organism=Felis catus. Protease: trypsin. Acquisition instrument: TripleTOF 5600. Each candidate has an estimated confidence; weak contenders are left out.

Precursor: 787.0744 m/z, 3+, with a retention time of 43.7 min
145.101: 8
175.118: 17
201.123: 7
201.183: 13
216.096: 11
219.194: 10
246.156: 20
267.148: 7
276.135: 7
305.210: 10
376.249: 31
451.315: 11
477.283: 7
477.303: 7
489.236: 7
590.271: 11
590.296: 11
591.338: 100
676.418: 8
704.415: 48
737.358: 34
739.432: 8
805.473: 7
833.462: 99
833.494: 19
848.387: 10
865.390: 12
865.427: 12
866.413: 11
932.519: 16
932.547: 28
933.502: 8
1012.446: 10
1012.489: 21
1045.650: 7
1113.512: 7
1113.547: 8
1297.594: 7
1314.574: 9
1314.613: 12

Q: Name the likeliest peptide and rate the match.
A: [iTRAQ8plex]-ATNIEVLSNTFQFTNEAR (almost certain)

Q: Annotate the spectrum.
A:
175.12	y1
201.12	internal LS
216.10	internal TN
246.16	y2
276.14	internal FQ
305.21	whole tag
376.25	b1
477.30	b2
489.24	y4
590.30	y5
591.34	b3
704.42	b4
737.36	y6
805.47	a5
833.46	b5
848.39	y7-NH3
865.43	y7
932.55	b6
1012.49	y8
1113.55	y9
1297.59	y11-NH3
1314.61	y11